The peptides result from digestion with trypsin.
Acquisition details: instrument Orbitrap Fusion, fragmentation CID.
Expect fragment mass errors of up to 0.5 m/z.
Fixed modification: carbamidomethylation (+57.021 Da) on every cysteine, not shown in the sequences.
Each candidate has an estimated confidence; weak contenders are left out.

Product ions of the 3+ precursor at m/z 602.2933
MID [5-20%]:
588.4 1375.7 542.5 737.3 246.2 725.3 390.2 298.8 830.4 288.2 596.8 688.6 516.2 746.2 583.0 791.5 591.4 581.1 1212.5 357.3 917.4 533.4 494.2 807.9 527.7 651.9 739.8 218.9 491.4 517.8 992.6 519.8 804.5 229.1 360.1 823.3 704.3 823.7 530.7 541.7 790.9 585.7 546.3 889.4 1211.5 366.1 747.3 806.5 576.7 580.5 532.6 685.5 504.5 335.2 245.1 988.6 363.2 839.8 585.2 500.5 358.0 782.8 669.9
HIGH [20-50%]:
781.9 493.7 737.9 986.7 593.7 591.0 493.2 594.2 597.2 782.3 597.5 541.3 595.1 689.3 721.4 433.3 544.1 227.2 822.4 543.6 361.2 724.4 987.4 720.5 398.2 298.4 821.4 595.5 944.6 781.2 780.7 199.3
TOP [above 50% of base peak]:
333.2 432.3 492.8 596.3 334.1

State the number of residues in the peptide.
It has 15 residues.

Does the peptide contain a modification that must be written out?
None to report.

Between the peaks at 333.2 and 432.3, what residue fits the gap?
A residue mass of 99.1, that of valine (V), matches the observed gap of 99.1.

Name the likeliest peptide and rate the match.
ILDYTNTPYEYVSAR
Reliability: 0.99

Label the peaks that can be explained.
- 333.2: y3
- 432.3: y4
- 492.8: y8^2+
- 596.3: p-H2O^3+
- 541.3: b9^2+
- 433.3: y4 isotope
- 227.2: b2
- 543.6: y9^2+
- 724.4: y6
- 720.5: b6
- 298.4: y5^2+
- 821.4: b7
- 199.3: a2
- 588.4: b5-H2O
- 246.2: y2

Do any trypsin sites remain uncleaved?
Zero missed sites.

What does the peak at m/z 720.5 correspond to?
That peak, m/z 720.5, is b6: the first 6 residues (ILDYTN), charge 1+.